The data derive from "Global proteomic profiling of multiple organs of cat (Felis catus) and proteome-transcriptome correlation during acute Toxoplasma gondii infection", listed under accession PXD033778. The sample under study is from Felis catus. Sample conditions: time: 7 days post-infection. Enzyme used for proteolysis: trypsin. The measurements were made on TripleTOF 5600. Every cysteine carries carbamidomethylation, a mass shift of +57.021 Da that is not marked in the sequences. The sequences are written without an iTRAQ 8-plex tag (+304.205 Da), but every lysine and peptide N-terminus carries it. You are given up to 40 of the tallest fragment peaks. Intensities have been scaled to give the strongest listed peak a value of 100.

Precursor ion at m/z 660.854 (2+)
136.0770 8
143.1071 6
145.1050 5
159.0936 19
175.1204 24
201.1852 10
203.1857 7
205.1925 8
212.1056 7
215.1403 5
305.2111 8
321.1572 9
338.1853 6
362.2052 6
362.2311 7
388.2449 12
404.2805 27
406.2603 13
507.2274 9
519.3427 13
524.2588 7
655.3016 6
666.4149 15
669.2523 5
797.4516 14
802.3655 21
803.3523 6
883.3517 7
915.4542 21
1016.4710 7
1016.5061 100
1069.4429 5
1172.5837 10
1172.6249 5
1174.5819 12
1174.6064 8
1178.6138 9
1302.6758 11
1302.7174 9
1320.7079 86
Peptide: TIFMWYR
Probability: 99%
Formula: C57[13C]7H93N14[15N]O13S
Bonds covered: 6 of 6
Protein match: 4-aminobutyrate aminotransferase, mitochondrial (ABAT, A0ABI7WPM3)
Organism: Felis catus
Stretches of unproven order: none
Matched peaks: 175.12 y1, 338.19 y2, 524.26 y3, 655.30 y4, 802.37 y5, 915.45 y6, 406.26 b1, 519.34 b2, 666.41 b3, 797.45 b4, 321.16 y2-17, 507.23 y3-17, 1320.71 precursor, 136.08 imm. Y, 159.09 imm. W, 305.21 whole tag